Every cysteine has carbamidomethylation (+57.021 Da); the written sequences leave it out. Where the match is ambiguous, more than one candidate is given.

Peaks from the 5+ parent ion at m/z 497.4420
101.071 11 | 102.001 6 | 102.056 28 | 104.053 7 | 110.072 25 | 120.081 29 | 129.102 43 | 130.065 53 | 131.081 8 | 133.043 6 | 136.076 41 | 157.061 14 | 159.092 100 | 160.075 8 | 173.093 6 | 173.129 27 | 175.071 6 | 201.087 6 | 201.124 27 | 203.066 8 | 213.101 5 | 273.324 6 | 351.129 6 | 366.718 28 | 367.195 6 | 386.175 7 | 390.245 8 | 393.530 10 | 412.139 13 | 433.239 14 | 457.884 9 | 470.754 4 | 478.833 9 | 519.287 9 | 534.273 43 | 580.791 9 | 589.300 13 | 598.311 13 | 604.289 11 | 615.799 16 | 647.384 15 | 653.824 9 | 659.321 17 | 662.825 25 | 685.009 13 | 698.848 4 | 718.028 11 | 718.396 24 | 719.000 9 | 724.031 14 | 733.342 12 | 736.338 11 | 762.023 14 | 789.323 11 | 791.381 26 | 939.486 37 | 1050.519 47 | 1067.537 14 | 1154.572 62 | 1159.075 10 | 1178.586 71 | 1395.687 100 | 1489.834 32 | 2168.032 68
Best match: LSDDDRVTWAEQQYEKERSK (prob. 0.99)
Modifications: none | Molecular formula: C105H163N31O39 | Theoretical neutral mass: 2482.1724 Da | Precursor mass error: +0.5 ppm | Explained intensity: 60% | Bonds covered: 12 of 19 | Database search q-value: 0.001 | Stretches of unproven order: L1-S2, D5-T8, Y14-E15, R18-K20
Interpreted peaks:
101.071 11 Imm-Q | 102.001 6 unassigned | 102.056 28 Imm-E | 104.053 7 unassigned | 110.072 25 unassigned | 120.081 29 unassigned | 129.102 43 y1-H2O+ | 130.065 53 unassigned | 131.081 8 unassigned | 133.043 6 unassigned | 136.076 41 Imm-Y | 157.061 14 unassigned | 159.092 100 Imm-W | 160.075 8 unassigned | 173.093 6 internal AE-CO | 173.129 27 a2+ | 175.071 6 internal SD-CO | 201.087 6 internal AE | 201.124 27 b2+ | 203.066 8 internal SD | 213.101 5 unassigned | 273.324 6 unassigned | 351.129 6 unassigned | 366.718 28 unassigned | 367.195 6 unassigned | 386.175 7 unassigned | 390.245 8 y3+ | 393.530 10 unassigned | 412.139 13 unassigned | 433.239 14 unassigned | 457.884 9 unassigned | 470.754 4 unassigned | 478.833 9 unassigned | 519.287 9 y4+ | 534.273 43 y8++ | 580.791 9 unassigned | 589.300 13 y9-H2O++ | 598.311 13 y9++ | 604.289 11 unassigned | 615.799 16 unassigned | 647.384 15 y5+ | 653.824 9 y10-H2O++ | 659.321 17 unassigned | 662.825 25 y10++ | 685.009 13 y16+++ | 698.848 4 unassigned | 718.028 11 unassigned | 718.396 24 unassigned | 719.000 9 unassigned | 724.031 14 unassigned | 733.342 12 unassigned | 736.338 11 unassigned | 762.023 14 unassigned | 789.323 11 unassigned | 791.381 26 y12++ | 939.486 37 y7+ | 1050.519 47 y8-NH3+ | 1067.537 14 y8+ | 1154.572 62 unassigned | 1159.075 10 unassigned | 1178.586 71 y9-NH3+ | 1395.687 100 y11+ | 1489.834 32 unassigned | 2168.032 68 y17+

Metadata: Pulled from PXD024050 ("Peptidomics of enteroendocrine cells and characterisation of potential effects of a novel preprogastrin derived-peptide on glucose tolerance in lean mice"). Organism of origin: Mus musculus. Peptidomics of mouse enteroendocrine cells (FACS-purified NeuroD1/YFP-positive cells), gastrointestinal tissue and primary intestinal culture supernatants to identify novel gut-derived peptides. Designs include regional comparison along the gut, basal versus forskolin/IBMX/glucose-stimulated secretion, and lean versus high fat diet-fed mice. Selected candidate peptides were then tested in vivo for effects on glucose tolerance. Peptides analyzed as is, no protease digest. Instrument of acquisition: Q Exactive.